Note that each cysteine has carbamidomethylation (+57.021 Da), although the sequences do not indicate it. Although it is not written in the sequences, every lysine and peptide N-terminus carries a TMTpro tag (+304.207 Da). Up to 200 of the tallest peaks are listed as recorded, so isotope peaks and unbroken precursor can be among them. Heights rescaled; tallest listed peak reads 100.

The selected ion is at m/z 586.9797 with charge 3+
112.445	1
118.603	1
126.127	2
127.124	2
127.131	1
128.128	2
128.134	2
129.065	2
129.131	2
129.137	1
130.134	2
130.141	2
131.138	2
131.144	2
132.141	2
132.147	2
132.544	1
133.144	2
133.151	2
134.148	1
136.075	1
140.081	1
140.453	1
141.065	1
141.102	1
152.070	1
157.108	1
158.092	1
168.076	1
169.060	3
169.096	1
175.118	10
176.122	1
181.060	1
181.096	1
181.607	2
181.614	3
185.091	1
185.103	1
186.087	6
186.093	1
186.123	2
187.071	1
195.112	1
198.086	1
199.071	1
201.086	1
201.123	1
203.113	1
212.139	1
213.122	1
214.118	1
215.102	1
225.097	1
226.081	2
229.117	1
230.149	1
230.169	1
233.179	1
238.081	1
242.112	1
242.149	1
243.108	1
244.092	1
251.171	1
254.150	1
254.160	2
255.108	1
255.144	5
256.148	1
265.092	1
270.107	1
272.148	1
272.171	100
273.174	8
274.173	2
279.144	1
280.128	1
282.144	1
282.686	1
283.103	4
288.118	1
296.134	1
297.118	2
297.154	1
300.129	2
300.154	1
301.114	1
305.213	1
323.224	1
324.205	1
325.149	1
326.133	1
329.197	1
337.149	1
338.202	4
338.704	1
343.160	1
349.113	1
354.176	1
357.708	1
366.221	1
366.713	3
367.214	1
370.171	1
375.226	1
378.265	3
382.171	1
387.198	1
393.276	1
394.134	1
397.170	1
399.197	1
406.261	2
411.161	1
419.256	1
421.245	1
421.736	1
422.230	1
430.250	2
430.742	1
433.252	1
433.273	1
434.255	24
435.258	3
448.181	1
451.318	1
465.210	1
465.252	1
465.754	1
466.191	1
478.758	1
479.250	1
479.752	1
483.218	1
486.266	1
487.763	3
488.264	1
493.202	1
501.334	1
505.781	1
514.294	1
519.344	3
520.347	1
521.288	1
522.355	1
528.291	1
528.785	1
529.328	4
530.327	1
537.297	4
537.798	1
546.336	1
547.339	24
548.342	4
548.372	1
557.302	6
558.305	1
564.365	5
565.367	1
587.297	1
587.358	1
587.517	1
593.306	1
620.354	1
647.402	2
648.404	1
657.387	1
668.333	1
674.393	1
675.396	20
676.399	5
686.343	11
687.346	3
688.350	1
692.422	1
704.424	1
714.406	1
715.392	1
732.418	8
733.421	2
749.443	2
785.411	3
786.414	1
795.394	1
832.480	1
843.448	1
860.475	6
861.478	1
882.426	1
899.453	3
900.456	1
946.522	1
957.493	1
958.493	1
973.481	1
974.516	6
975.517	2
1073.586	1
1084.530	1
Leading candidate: ELQGQNVEAVDPR
Conf.: very strong
PTMs: only the fixed ones
Formula: C68[13C]7H124N20[15N]2O26
Backbone bonds with an ion: 12 of 12
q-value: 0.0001
Precursor neutral mass: 1757.917 Da
Order taken from the database: none
Peak assignments: 126.127 is reporter ion; 127.124 is reporter ion; 127.131 is reporter ion; 128.128 is reporter ion; 128.134 is reporter ion; 129.131 is reporter ion; 129.137 is reporter ion; 130.134 is reporter ion; 130.141 is reporter ion; 131.138 is reporter ion; 131.144 is reporter ion; 132.141 is reporter ion; 132.147 is reporter ion; 133.144 is reporter ion; 133.151 is reporter ion; 134.148 is reporter ion; 157.108 is y1-H2O; 158.092 is y1-NH3; 175.118 is y1; 176.122 is y1 13C; 186.087 is QG internal; 186.123 is NV-CO internal; 201.086 is EA internal; 201.123 is VE-CO internal; 214.118 is NV internal; 215.102 is VD internal; 229.117 is VE internal; 242.149 is LQ internal; 243.108 is QN internal; 254.160 is y2-H2O; 255.144 is y2-NH3; 256.148 is y2-NH3 13C; 272.171 is y2; 273.174 is y2 13C; 282.144 is VEA-H2O internal; 300.129 is GQN internal; 300.154 is VEA internal; 305.213 is tag ion; 325.149 is NVE-H2O internal; 343.160 is NVE internal; 370.171 is y3-NH3; 387.198 is y3; 399.197 is GQNV internal; 406.261 is a1; 434.255 is b1; 435.258 is b1 13C; 486.266 is y4; 519.344 is a2; 520.347 is a2 13C; 529.328 is b2-H2O; 530.327 is b2-H2O 13C; 547.339 is b2; 548.342 is b2 13C; 557.302 is y5; 558.305 is y5 13C; 647.402 is a3; 648.404 is a3 13C; 657.387 is b3-H2O; 668.333 is y6-H2O; 675.396 is b3; 676.399 is b3 13C; 686.343 is y6; 687.346 is y6 13C; 688.350 is y6 13C2; 704.424 is a4; 714.406 is b4-H2O; 715.392 is b4-NH3; 732.418 is b4; 733.421 is b4 13C; 785.411 is y7; 786.414 is y7 13C; 832.480 is a5; 843.448 is b5-NH3; 860.475 is b5; 861.478 is b5 13C; 882.426 is y8-NH3; 899.453 is y8; 900.456 is y8 13C; 946.522 is a6; 957.493 is b6-NH3; 958.493 is b6-NH3 13C; 974.516 is b6; 975.517 is b6 13C; 1073.586 is b7; 1084.530 is y10

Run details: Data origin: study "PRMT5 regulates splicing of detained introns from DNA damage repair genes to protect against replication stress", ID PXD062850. The sample was obtained from Homo sapiens. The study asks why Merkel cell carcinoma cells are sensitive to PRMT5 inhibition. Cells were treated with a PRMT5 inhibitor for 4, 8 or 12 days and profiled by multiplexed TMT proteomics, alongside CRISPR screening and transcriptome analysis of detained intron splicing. Sample details: material: Merkel cell carcinoma cells. Peptides were produced with trypsin as the protease. The measurements used Orbitrap Eclipse as the mass spectrometer and HCD for fragmentation.